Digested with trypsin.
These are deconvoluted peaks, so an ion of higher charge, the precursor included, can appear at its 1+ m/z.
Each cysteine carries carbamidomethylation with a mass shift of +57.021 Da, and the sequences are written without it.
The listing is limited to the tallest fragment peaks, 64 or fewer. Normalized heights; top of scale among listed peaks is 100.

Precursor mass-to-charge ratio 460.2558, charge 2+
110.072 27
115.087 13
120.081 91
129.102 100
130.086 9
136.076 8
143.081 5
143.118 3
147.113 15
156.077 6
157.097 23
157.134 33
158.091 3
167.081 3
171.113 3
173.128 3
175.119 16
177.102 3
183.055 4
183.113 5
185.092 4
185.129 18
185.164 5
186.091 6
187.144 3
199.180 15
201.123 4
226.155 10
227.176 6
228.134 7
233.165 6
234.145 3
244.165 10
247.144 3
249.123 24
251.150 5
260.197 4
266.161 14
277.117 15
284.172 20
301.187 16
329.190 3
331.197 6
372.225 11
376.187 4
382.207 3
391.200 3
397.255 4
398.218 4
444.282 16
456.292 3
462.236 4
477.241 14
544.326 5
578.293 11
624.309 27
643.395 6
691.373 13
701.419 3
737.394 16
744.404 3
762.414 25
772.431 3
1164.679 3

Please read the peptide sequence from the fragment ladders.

The neutral mass is 918.497 Da for the 2+ precursor at m/z 460.2558.

y ladder (C-terminus first), start = water + proton (19.018):
y1 147.113: +128.095 = K
y2 284.172: +137.059 = H
y3 397.255: +113.083 = L/I
y4 544.326: +147.071 = F
y5 643.395: +99.069 = V
y6 772.431: +129.036 = E
How far from the last y ion to MH+? 147.07 = F

Here is the b series, read from the N-terminus and starting from a proton (1.007):
b2 277.117: +276.110 = possibly E + F (order not shown)
b3 376.187: +99.070 = V

The peptide FEVFIHK is the match, with a theoretical mass of 918.496 Da. The mass differences alone cannot distinguish L from I.

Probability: 99%
Ions assigned: imm. H = 110.072; imm. F = 120.081; y1-H2O = 129.102; y1-NH3 = 130.086; y1 = 147.113; a2 = 249.123; y2-H2O = 266.161; b2 = 277.117; y2 = 284.172; b3 = 376.187; y3 = 397.255; internal-FIH = 398.218; y4 = 544.326; y5 = 643.395; y6 = 772.431